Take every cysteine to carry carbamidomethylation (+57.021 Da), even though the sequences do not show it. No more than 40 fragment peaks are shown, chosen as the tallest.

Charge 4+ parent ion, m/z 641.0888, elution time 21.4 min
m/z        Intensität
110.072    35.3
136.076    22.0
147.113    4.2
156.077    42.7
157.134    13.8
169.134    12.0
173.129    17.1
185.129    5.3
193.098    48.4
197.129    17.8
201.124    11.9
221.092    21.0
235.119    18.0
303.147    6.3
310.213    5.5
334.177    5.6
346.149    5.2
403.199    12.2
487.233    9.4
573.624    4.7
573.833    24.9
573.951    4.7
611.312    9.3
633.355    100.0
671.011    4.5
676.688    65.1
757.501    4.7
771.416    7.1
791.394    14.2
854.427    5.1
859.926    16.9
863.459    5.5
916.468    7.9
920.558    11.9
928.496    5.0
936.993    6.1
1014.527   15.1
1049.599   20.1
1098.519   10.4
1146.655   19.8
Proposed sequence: GYISIPVIHEQNVTRPAAQPSFH (90%)
PTMs: none
Precursor error: +2.9 ppm
Share of listed intensity explained: 60%
Bond coverage: 10 of 22
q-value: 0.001
Source protein: BAG family molecular chaperone regulator 3 (BAG3, O95817)
Position in protein: 204-226
Observed mass: 2560.326 Da
Order not fixed by the main ion series: G1-Y2, S4-I5, P6-V7, E10-R15, P16-Q19, P20-S21
What each peak is: y1 at 156.077 | y2 at 303.147 | y4 at 487.233 | y8 at 854.427 | y14²⁺ at 791.394 | y15²⁺ at 859.926 | y15³⁺ at 573.624 | y16²⁺ at 916.468 | y16³⁺ at 611.312 | y18²⁺ at 1014.527 | y18³⁺ at 676.688 | b2 at 221.092 | b3 at 334.177 | b4-H2O at 403.199 | a2 at 193.098 | PV-CO internal at 169.134 | IS-CO internal at 173.129 | PV internal at 197.129 | IS internal at 201.124 | IPV internal at 310.213 | imm(H) at 110.072 | imm(Y) at 136.076

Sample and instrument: Sample species: Homo sapiens. Sample details: strain: HEK293; material: cells; genotype: BAG3-FLAG + CaMKIIβ(D-S)-Myc overexpression; extract: anti-FLAG immunoprecipitate, BAG3 gel band, trypsin digest. The protease here was trypsin. Data were collected with HCD fragmentation on Q Exactive.